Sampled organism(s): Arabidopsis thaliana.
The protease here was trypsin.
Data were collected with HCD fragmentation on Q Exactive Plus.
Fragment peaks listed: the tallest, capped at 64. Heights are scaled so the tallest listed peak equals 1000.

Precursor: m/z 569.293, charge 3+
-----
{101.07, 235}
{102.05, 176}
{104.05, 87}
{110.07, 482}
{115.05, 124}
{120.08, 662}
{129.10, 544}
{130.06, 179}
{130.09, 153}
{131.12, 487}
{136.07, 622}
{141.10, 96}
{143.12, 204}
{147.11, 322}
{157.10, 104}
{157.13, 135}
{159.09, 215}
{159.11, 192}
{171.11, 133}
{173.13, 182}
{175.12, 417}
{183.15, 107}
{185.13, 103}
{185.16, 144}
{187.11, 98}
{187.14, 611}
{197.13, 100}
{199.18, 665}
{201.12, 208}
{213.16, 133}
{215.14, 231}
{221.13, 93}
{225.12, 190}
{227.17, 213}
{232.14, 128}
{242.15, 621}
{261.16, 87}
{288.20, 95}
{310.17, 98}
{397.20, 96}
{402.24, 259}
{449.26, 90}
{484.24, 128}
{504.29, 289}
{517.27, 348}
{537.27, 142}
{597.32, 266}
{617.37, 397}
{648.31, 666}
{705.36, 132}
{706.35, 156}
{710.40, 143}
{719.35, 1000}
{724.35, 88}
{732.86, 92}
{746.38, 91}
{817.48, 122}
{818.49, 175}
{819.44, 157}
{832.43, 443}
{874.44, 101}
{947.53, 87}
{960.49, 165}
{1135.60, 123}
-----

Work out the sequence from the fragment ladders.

Since the precursor at m/z 569.293 has charge 3+, its neutral mass is 1704.857 Da.

Take water plus a proton (19.018) as the start and read the y series from the C-terminus:
y1 175.12: +156.10 = R
y2 288.20: +113.08 = L/I
y3 402.24: +114.04 = N
y4 517.27: +115.03 = D
y5 648.31: +131.04 = M
y6 719.35: +71.04 = A
y7 832.43: +113.08 = L/I
y8 960.49: +128.06 = Q
Step from the final y ion to the whole peptide (MH+): 745.37 = a stretch of undetermined residues

Take a proton (1.007) as the start and read the b series from the N-terminus:
b2 242.15: +241.14 = a mass that would fit L/I + Q
b(n) 746.38: +504.23 = a stretch of undetermined residues
b(n) 874.44: +128.06 = Q

Reading, N- to C-terminus: [241.14][504.23]QLAMDNLR (unresolved stretches are given as masses). L is written for L/I.

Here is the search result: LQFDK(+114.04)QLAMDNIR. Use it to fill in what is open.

- LQ: calculated 241.143, observed 241.14
- FDK(+114.04): calculated 504.233, observed 504.23
Peptide mass: 1704.862 Da (calculated).

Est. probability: 99%
Fragment annotation:
175.12: y1
288.20: y2
402.24: y3
517.27: y4
648.31: y5
719.35: y6
832.43: y7
960.49: y8
732.86: y11++
242.15: b2
746.38: b5
874.44: b6
724.35: y11-NH3++
225.12: b2-NH3
101.07: Q immonium
104.05: M immonium
120.08: F immonium